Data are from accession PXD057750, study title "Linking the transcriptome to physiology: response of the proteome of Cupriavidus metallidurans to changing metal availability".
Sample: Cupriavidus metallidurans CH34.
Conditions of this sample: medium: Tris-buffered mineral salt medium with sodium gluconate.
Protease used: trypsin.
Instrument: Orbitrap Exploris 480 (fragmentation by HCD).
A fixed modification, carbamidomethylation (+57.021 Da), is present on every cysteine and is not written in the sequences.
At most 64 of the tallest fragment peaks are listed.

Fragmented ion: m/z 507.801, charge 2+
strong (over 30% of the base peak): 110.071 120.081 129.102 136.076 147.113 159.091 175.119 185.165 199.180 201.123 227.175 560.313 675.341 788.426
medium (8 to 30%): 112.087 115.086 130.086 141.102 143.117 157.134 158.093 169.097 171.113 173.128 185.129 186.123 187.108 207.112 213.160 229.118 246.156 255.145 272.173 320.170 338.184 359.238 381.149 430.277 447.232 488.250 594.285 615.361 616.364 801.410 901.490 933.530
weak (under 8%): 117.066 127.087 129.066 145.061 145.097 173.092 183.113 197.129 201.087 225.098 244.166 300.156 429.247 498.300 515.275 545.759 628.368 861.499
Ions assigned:
112.087 Imm-R-NH3
158.093 y1-NH3+
175.119 y1+
199.180 a2+
227.175 b2+
447.232 y4+
560.313 y5+
675.341 y6+
788.426 y7+
Interpretation: LLIDIGNTR, probability 0.99
Mods: none
Formula: C44H79N13O14
Matched intensity: 33%
Cleavages seen: 5 of 8
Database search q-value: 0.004
Protein match: Type III pantothenate kinase (coaX, Q1LSB6)
Position in protein: 4-12
Neutral mass: 1013.587 Da
Stretches of unproven order: G6-T8